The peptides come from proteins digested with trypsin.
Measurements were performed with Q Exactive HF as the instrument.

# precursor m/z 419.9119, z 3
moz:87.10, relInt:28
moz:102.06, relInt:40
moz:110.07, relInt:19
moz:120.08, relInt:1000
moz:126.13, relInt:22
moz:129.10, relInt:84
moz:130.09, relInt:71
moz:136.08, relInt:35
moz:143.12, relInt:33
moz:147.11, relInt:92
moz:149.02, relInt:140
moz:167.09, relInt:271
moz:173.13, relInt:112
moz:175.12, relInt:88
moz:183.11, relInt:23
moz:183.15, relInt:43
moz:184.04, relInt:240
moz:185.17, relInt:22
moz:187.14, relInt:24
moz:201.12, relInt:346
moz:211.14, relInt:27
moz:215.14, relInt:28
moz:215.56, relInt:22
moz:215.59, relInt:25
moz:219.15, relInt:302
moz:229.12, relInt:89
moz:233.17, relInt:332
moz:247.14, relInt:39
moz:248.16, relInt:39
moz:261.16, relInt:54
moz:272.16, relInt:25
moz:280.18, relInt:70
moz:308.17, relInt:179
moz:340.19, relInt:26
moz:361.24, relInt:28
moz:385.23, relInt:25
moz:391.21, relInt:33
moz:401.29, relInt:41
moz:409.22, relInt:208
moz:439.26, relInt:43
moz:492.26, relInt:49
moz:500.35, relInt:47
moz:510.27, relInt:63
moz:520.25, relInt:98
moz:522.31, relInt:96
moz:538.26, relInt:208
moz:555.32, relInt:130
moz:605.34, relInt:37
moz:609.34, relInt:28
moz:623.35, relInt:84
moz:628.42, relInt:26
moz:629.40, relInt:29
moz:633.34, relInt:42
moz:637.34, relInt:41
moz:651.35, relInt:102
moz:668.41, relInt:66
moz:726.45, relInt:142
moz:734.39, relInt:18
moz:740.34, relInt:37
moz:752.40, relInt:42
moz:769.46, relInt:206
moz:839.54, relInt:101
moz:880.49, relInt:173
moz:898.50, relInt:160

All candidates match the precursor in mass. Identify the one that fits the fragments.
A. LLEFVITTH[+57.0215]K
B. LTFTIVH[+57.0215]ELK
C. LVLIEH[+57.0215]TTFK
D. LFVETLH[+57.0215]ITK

The answer is D.

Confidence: fairly high, 90%
Labelled peaks: y1 147.11, y2 248.16, y3 361.24, y4 555.32, y5 668.41, y6 769.46, y6^2 385.23, y7 898.50, b2 261.16, y1-18 129.10, y1-17 130.09, y7-18 880.49, a2 233.17, int. TLH[+57.0215]-18 391.21, int. TLH[+57.0215] 409.22, int. TLH[+57.0215]I 522.31, int. ETLH[+57.0215] 538.26, E immonium 102.06, H immonium 110.07, F immonium 120.08